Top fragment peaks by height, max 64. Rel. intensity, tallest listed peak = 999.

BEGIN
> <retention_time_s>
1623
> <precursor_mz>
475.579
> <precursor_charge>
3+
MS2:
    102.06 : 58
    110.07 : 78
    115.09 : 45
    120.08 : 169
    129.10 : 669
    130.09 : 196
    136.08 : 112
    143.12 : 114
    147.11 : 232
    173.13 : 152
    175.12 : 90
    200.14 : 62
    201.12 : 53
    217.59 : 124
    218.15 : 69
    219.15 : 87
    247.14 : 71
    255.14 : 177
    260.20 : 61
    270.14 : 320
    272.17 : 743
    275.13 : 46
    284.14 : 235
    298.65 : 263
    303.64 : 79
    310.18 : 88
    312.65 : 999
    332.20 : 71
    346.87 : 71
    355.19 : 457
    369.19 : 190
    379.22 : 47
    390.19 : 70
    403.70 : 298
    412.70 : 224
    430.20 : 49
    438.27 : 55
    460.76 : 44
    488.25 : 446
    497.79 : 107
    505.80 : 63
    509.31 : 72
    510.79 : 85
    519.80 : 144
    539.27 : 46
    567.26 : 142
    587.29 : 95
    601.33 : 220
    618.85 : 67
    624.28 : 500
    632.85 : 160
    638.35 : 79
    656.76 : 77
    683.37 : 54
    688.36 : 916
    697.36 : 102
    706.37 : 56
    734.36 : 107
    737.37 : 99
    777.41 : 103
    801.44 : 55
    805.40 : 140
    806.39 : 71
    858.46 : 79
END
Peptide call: SARDHGISLSEPR
Match confidence: 99%
Modified residues: none | Theoretical neutral mass: 1423.7168 Da | Observed mass: 1423.715 Da
Interpreted peaks:
ion	m/z
immonium E	102.06
immonium H	110.07
internal IS-CO	173.13
y1	175.12
internal IS	201.12
y2-NH3	255.14
y2	272.17
b5-H2O(2+)	275.13
b5(2+)	284.14
b6-H2O(2+)	303.64
b6(2+)	312.65
b7(2+)	369.19
b8-H2O(2+)	403.70
b8(2+)	412.70
b4	430.20
y4	488.25
a5	539.27
b5	567.26
y5	601.33
b6	624.28
y6	688.36
b7	737.37
y7	801.44
b8-H2O	806.39

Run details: Derived from Mus musculus. Sample details: strain: NRAS-mutated mouse melanoma cells; material: cultured melanoma cells; medium: HAM F-12 with 10% fetal bovine serum; extract: anti-ARAF immunoprecipitation, on-bead tryptic digest. Enzyme used for proteolysis: trypsin. How were the spectra acquired? On Q Exactive HF-X, using HCD.